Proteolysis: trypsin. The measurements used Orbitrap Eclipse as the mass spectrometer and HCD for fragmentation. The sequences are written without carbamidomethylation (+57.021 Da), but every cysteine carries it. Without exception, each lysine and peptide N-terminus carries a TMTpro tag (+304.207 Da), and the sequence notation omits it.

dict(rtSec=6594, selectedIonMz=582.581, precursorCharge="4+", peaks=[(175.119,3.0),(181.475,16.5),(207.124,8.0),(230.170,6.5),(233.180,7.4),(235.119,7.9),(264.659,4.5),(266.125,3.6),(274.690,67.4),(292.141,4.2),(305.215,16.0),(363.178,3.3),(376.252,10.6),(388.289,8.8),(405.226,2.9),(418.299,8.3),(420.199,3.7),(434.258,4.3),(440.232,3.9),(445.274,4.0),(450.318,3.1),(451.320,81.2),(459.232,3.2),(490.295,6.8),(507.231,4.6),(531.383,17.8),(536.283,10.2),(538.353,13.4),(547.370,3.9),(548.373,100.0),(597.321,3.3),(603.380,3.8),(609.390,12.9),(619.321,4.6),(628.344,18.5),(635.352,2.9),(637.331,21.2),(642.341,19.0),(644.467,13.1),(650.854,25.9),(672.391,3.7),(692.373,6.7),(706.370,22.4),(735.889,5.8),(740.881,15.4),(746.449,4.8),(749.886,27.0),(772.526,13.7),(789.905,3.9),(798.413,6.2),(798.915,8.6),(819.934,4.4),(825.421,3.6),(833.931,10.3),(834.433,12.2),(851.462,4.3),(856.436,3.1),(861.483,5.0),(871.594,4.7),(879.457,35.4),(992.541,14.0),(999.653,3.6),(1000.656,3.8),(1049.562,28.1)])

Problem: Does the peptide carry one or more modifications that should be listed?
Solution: No, none to report.

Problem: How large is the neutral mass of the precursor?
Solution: Result 2326.295 Da; calc: (m/z − 1.00728) × 4.

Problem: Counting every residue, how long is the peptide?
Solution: Residues: 16.

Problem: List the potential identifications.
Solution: ACTLELGPHQSPALPK
Chance of being right: 0.99
Other contenders: n/a

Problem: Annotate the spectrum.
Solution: 207.124: PH-CO internal; 235.119: PH internal; 266.125: HQ internal; 274.690: y(2)(2+); 292.141: GPH internal; 305.215: tag ion; 363.178: PHQ internal; 376.252: b(1); 405.226: LGPH internal; 420.199: GPHQ internal; 451.320: y(1); 536.283: b(2); 548.373: y(2); 619.321: b(3)-H2O; 637.331: b(3); 642.341: b(9)(2+); 706.370: b(10)(2+); 740.881: b(11)-H2O(2+); 749.886: b(11)(2+); 789.905: b(12)-NH3(2+); 798.413: b(12)(2+); 798.915: b(12)(2+) M+1; 825.421: b(13)-NH3(2+); 833.931: b(13)(2+); 834.433: b(13)(2+) M+1; 851.462: a(5); 879.457: b(5); 992.541: b(6); 1049.562: b(7)

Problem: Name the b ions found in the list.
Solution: b1, b2, b3, b5, b6, b7, b9, b10, b11, b12 and b13.

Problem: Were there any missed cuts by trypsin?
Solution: No missed sites.

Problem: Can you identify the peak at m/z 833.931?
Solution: m/z 833.931 is due to b(13)(2+), that is, the first 13 residues (ACTLELGPHQSPA), charge 2+.